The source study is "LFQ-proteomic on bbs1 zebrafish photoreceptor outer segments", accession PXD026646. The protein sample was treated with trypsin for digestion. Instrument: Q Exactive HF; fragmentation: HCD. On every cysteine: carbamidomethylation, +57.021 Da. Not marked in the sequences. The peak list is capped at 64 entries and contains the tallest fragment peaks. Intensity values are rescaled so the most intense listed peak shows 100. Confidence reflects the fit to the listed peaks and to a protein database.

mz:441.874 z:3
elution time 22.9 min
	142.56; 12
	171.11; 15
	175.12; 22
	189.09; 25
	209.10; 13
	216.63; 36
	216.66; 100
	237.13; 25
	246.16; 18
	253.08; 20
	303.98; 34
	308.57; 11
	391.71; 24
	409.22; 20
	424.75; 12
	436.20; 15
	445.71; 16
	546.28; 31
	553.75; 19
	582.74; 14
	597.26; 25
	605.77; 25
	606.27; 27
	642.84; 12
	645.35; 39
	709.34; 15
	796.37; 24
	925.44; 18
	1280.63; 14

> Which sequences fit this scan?
IGNNESYHYAR
Match probability: 99%

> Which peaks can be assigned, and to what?
y4 (546.28) | y10(2+)+i (606.27) | b6-H2O (597.26) | y10(2+) (605.77) | y6 (796.37) | y1 (175.12) | y3 (409.22) | y2 (246.16) | b2 (171.11) | y5 (709.34) | precursor-NH3(3+) (436.20)